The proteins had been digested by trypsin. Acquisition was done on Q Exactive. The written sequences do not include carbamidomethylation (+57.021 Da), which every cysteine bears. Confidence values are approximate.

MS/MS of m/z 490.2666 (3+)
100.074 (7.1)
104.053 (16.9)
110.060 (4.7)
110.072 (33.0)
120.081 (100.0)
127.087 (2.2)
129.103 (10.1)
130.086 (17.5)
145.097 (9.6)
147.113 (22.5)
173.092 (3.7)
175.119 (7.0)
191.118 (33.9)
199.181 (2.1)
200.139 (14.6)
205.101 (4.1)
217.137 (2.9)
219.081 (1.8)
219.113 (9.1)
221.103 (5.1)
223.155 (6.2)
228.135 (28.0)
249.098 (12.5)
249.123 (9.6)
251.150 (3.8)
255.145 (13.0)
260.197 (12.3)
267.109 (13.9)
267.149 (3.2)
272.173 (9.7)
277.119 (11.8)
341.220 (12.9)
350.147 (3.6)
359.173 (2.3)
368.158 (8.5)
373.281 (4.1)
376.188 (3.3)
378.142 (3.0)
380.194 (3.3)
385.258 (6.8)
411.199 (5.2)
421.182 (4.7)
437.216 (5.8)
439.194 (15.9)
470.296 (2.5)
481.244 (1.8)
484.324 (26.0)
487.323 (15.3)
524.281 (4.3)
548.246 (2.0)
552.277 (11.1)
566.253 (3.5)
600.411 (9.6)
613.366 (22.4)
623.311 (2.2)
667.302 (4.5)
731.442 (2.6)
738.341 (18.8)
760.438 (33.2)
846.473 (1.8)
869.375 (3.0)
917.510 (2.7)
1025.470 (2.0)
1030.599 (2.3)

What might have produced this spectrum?
ATEHIADMINLIK
Probability correct: 0.99

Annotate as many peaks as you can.
mz,ion
104.05,immonium M
110.07,immonium H
129.10,y1-H2O
130.09,y1-NH3
145.10,a2
147.11,y1
173.09,b2
260.20,y2
341.22,INL internal
350.15,TEH-H2O internal
359.17,MIN internal
368.16,TEH internal
373.28,y3
380.19,EHI internal
411.20,a4
421.18,b4-H2O
437.22,HIAD internal
439.19,b4
470.30,y4-NH3
487.32,y4
524.28,a5
552.28,b5
600.41,y5
623.31,b6
731.44,y6
738.34,b7
846.47,y7
869.38,b8
917.51,y8
1030.60,y9
Probably co-isolated: AFFEVLPR, charge 2, m/z 489.78; its peaks: y1 175.12, b2 219.11, y2 272.17, y3 385.26, y4 484.32, y5 613.37, y6 760.44